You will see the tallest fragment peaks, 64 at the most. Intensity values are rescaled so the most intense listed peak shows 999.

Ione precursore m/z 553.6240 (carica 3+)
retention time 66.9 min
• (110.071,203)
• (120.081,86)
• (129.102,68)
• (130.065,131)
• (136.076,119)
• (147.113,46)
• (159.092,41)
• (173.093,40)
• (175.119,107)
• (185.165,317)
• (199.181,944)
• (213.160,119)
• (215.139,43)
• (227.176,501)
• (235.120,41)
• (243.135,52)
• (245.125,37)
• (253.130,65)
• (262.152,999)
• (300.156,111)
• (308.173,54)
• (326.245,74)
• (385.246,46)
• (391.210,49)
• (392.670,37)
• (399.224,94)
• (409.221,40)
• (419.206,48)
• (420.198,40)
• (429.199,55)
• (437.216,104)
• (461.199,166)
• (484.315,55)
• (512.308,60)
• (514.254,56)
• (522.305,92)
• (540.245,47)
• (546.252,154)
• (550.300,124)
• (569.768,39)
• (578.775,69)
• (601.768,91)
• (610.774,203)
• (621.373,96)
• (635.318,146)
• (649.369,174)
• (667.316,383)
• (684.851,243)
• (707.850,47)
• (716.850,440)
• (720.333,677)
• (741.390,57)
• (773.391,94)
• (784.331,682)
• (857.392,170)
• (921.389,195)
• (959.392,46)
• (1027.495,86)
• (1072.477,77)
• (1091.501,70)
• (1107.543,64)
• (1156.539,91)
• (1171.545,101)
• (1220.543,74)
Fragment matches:
mz,ion
110.071,immonium H
136.076,immonium Y
175.119,y1
185.165,int. LV-28
199.181,a2
213.160,int. LV
215.139,int. IE-28
227.176,b2
235.120,int. HP
243.135,int. IE
245.125,y2-17
262.152,y2
300.156,int. IEG
308.173,int. GLH
326.245,b3
392.670,y6^2
399.224,int. VIEG
429.199,y7-64^2
437.216,int. EGLH
461.199,y7^2
514.254,y9-64^2
540.245,y4
546.252,y9^2
578.775,y10-64^2
601.768,y10-18^2
610.774,y10^2
635.318,y11-64^2
667.316,y11^2
684.851,y12-64^2
707.850,y12-18^2
716.850,y12^2
720.333,y6-64
741.390,y13-64^2
773.391,y13^2
784.331,y6
857.392,y7-64
921.389,y7
1027.495,y9-64
1091.501,y9
1156.539,y10-64
1220.543,y10
Suggested sequence: ILVIEGLHPM(+15.99)YDSR
Confidence: confident, 99%
Modified residues: oxidation on M10 | Molecular formula: C74H119N19O22S | Calculated monoisotopic mass: 1657.8498 Da | Precursor error: +0.2 ppm | Intensity explained: 84% | Bond coverage: 10 of 13 | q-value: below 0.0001 | Order not shown by the fragments: G6-L7, P9-M10, Y11-D12

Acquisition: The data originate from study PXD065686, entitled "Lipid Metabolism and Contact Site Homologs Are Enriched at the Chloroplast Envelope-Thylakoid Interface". This one is from Lathyrus oleraceus. Recorded for this sample: material: chloroplast membrane fraction; extract: sucrose gradient membrane fraction, in-gel tryptic digest. For digestion, trypsin was used. Which instrument? Orbitrap Eclipse.